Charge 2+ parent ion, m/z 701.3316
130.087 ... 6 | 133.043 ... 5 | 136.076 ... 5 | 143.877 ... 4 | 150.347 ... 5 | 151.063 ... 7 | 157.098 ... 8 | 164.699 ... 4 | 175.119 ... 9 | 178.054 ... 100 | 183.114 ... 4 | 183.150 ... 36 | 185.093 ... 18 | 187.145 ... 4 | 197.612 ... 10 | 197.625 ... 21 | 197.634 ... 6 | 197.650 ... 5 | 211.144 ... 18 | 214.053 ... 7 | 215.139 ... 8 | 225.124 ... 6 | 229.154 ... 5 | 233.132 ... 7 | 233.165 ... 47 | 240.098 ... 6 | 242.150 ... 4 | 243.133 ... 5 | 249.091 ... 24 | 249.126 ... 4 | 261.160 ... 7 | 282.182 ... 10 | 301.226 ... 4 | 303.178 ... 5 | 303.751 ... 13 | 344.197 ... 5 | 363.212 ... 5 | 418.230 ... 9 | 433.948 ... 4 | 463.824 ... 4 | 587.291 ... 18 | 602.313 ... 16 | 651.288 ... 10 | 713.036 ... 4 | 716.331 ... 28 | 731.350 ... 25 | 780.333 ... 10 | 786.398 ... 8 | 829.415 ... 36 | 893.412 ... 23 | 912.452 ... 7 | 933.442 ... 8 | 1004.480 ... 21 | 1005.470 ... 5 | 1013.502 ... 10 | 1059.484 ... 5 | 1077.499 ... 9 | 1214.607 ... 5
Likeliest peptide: LFTM(+15.99)LENSQM(+15.99)R (secure)
Formula: C58H96N16O20S2; Intensity explained: 28%; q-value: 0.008; Protein: Pentraxin-related protein PTX3 (PTX3, A0A3Q2LN10); Position in protein: 59-69; Order taken from the database: L1-F2, T3-M4, N7-M10
Peak identities: 233.165 [a2] | 829.415 [y7-CH4SO] | 716.331 [y6-CH4SO] | 893.412 [y7] | 587.291 [y5-CH4SO] | 651.288 [y5] | 780.333 [y6] | 175.119 [y1] | 1077.499 [y9-CH4SO] | 261.160 [b2] | 344.197 [b3-H2O]

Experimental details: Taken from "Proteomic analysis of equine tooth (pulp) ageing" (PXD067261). The sample material stems from Equus caballus. Experimental condition: material: dental pulp of cheek tooth; extract: guanidine hydrochloride extract. Proteins were proteolysed with trypsin. Instrument = Q Exactive HF.